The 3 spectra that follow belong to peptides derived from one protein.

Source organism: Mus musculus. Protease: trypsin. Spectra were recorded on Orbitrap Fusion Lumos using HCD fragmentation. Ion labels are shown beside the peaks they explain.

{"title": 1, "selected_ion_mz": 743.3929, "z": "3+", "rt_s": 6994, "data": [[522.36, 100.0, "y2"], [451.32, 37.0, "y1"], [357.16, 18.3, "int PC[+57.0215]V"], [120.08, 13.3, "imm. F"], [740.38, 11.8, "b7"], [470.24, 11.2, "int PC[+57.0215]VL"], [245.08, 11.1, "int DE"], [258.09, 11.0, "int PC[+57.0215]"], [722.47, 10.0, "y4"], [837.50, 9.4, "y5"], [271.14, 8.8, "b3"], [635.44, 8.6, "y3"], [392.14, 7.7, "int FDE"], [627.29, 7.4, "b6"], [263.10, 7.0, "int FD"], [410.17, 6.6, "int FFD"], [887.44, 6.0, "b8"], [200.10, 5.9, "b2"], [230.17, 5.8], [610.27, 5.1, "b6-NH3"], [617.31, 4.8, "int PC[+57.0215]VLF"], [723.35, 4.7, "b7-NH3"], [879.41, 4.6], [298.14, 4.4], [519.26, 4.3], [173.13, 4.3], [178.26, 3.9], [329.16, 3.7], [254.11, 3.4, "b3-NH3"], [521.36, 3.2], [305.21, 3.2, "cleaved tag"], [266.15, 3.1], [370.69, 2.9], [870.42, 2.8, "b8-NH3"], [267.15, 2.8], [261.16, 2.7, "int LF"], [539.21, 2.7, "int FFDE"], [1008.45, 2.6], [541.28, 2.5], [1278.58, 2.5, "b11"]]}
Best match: QAAPC[+57.0215]VLFFDELDSIAK[+304.2071] (0.99)

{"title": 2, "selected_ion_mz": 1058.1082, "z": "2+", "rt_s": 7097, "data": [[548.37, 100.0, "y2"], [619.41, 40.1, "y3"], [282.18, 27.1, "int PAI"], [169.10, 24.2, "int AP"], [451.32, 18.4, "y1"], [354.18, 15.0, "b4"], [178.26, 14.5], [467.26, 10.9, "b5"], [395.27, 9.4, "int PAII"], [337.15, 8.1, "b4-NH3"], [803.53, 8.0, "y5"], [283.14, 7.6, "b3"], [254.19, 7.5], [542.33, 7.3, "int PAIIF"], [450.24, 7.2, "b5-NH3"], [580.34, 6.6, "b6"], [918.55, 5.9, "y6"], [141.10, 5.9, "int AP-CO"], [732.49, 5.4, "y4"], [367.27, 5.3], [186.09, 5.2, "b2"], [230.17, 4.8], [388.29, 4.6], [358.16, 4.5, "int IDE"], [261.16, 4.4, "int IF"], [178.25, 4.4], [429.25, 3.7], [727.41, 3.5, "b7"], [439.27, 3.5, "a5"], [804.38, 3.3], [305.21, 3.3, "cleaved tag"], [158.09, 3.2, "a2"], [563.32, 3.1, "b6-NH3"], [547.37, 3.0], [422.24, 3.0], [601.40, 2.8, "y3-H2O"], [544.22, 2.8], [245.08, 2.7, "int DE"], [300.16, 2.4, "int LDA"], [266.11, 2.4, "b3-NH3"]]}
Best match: NAPAIIFIDELDAIAPK[+304.2071] (0.99)

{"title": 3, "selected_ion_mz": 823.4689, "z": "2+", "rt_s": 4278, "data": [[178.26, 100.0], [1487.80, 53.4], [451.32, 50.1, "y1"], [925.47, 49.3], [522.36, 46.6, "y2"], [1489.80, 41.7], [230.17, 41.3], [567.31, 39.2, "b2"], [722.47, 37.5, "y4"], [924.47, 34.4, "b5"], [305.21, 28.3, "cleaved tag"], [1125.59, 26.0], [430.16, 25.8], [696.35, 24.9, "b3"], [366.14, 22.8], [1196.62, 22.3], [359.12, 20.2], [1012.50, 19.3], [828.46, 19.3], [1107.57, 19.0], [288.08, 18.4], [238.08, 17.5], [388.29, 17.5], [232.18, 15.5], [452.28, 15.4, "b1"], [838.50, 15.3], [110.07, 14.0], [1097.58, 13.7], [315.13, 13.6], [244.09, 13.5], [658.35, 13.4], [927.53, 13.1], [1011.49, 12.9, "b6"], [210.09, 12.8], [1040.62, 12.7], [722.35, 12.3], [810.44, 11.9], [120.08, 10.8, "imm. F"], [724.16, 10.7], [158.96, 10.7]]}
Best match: [+304.2071]-FDELDSIAK[+304.2071] (0.99)

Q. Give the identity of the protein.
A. Transitional endoplasmic reticulum ATPase (Vcp, Q01853).

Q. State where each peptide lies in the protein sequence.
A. NAPAIIFIDELDAIAPK (296-312), QAAPCVLFFDELDSIAK (568-584), FDELDSIAK (576-584).

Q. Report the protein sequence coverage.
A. 34/806 residues (4%).